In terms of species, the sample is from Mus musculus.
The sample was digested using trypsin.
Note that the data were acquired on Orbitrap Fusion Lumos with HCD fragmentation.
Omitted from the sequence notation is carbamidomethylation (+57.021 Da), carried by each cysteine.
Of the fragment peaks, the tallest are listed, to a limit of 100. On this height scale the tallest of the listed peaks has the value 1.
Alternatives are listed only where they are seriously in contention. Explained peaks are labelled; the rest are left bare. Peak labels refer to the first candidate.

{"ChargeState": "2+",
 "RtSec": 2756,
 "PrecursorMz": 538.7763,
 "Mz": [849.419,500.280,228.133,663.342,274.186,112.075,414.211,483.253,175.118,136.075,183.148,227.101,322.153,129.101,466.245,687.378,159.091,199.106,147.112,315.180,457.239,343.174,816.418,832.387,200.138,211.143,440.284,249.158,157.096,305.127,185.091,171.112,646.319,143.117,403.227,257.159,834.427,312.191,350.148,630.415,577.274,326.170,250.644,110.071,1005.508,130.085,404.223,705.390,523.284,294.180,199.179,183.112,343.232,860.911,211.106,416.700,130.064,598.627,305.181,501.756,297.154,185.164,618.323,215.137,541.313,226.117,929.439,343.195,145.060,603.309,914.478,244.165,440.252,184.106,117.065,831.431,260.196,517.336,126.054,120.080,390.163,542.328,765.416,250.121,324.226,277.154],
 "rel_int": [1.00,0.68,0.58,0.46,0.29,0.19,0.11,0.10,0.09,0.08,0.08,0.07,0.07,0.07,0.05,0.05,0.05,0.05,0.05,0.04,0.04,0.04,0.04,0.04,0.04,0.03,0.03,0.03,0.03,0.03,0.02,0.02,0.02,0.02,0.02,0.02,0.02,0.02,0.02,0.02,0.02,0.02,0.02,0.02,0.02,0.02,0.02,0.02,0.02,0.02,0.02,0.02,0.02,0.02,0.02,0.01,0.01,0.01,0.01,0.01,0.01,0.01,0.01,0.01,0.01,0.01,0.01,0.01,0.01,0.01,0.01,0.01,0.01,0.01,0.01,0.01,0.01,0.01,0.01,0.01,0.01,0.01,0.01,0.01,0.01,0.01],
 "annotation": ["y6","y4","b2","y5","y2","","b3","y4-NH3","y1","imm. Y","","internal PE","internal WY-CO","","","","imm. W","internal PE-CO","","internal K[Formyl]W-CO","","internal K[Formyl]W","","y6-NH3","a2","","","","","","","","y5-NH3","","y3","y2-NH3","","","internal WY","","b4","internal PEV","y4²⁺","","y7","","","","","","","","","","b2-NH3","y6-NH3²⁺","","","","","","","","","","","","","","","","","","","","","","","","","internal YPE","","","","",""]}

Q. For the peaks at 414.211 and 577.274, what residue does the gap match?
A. Observed 163.063, residue mass 163.063, matched to tyrosine (Y).

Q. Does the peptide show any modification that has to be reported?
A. Yes, namely formylation on K2.

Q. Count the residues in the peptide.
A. It contains 8 residues.

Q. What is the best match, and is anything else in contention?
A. AK[Formyl]WYPEVR
Certainty: 0.85
Not ruled out: another sequence or form [0.15]